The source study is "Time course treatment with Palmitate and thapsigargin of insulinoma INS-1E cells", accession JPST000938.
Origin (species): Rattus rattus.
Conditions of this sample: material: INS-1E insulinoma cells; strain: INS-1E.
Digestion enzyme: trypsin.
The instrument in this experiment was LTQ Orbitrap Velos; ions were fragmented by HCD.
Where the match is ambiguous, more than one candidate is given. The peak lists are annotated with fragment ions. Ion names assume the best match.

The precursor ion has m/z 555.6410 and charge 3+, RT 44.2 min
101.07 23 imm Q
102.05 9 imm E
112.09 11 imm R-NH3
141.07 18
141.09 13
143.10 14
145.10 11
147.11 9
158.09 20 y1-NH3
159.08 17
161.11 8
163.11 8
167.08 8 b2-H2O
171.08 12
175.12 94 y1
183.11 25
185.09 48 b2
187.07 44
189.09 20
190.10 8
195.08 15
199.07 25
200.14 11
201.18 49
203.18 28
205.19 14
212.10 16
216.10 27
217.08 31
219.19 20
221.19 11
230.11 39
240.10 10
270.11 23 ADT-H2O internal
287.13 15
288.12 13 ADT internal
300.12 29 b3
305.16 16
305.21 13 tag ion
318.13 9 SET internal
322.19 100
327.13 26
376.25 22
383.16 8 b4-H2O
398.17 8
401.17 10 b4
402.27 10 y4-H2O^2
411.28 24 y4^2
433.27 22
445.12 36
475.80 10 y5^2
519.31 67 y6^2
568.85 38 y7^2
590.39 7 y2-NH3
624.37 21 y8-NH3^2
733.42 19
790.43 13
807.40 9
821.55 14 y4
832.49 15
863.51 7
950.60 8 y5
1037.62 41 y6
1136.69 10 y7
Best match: (+42.01)-AADTQVSETLK(+304.21)R
How sure: 0.99
PTMs: acetylation on the N-terminus and an iTRAQ 8-plex tag on K11 | Elemental formula: C63[13C]7H121N20[15N]O25 | Calculated mass: 1663.9048 Da | Error: -2.2 ppm | Measured neutral mass: 1663.901 Da